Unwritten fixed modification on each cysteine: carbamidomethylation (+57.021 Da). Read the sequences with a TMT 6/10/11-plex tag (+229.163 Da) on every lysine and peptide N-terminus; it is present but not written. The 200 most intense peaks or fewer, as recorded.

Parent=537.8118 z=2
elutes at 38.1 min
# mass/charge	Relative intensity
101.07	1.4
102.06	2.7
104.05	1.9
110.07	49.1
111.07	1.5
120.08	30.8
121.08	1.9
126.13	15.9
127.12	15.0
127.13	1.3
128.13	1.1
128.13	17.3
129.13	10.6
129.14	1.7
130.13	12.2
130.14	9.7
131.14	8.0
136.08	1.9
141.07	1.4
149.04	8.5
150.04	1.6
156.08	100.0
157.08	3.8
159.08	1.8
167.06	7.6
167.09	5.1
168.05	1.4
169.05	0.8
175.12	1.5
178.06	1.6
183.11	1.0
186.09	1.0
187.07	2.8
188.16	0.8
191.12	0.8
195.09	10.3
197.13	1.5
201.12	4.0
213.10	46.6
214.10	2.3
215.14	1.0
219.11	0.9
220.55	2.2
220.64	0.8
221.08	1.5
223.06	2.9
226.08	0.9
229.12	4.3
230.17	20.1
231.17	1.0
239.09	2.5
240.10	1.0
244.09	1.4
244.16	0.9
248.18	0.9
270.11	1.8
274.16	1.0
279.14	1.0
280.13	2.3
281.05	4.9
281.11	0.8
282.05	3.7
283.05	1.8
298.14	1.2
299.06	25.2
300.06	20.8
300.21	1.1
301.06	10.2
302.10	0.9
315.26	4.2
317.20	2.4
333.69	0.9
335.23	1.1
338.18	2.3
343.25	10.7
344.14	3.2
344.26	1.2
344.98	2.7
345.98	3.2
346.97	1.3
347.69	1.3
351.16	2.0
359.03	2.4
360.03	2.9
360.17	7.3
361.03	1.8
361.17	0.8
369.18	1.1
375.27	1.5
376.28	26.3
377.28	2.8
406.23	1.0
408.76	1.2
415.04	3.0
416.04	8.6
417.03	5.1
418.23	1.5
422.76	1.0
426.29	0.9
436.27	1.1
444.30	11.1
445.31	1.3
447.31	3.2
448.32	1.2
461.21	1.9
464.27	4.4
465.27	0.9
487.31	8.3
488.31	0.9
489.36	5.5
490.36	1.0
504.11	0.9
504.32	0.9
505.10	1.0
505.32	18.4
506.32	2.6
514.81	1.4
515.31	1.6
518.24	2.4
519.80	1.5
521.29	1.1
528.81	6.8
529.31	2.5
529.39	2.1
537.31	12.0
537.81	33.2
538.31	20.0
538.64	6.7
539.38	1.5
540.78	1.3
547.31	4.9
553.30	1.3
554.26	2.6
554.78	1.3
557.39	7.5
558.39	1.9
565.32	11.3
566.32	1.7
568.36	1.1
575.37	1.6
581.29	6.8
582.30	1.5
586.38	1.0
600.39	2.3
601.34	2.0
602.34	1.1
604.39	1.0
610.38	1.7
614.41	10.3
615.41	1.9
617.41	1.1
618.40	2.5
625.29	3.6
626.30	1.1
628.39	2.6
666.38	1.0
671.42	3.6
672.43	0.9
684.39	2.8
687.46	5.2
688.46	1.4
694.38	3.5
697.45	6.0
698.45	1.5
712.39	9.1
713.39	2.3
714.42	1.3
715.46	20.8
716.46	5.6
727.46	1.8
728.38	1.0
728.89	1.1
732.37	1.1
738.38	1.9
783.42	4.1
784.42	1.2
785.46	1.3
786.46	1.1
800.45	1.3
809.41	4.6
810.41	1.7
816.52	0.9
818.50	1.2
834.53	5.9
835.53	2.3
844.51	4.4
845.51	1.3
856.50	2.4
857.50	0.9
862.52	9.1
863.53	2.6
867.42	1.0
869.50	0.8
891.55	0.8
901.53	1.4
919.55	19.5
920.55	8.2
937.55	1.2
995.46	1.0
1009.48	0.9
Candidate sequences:
* LTIGTFGH (0.99)
Molecular formula: C47[13C]4H80N11[15N]O13; Calculated monoisotopic mass: 1073.6072 Da; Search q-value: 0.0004; Source protein: FAD-binding protein (DQK91_10490, A0A6P1ZFW2); Protein positions: 365-372; Taxon: Oceanidesulfovibrio marinus; Peptide ends: one end was not made by the enzyme; Residues whose order the peaks leave open: none
Assignments: 156.08 (y1), 110.07 (H immonium), 213.10 (y2), 537.81 (parent++), 120.08 (F immonium), 715.46 (b5), 230.17 (tag ion), 538.31 (parent++ isotope), 919.55 (b7), 128.13 (reporter), 126.13 (reporter), 127.12 (reporter), 130.13 (reporter), 444.30 (b2), 343.25 (b1), 129.13 (reporter), 614.41 (b4), 195.09 (y2-H2O), 130.14 (reporter), 862.52 (b6), 920.55 (b7 isotope), 131.14 (reporter), 557.39 (b3), 360.17 (y3), 528.81 (parent-H2O++), 697.45 (b5-H2O), 834.53 (a6), 716.46 (b5 isotope), 687.46 (a5), 844.51 (b6-H2O), 315.26 (a1), 157.08 (y1 isotope), 863.53 (b6 isotope), 529.31 (parent-H2O++ isotope), 518.24 (y5), 835.53 (a6 isotope), 214.10 (y2 isotope), 529.39 (a3), 615.41 (b4 isotope), 461.21 (y4), 558.39 (b3 isotope), 121.08 (F immonium isotope), 159.08 (internal GT), 129.14 (reporter), 111.07 (H immonium isotope), 197.13 (internal TI-H2O), 698.45 (b5-H2O isotope), 141.07 (internal GT-H2O), 688.46 (a5 isotope), 901.53 (b7-H2O), 845.51 (b6-H2O isotope), 445.31 (b2 isotope), 127.13 (reporter), 344.26 (b1 isotope), 128.13 (reporter), 732.37 (y7), 231.17 (tag ion isotope), 215.14 (internal TI), 426.29 (b2-H2O), 361.17 (y3 isotope), 891.55 (a7)

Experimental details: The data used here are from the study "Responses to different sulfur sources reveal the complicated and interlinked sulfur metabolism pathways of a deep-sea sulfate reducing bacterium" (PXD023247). Sample source (organism): Oceanidesulfovibrio marinus. Experimental condition: run type: fraction series; strain: CS1; material: cells. The proteins underwent trypsin digestion. Tandem mass spectra were obtained on Q Exactive Plus by means of HCD fragmentation.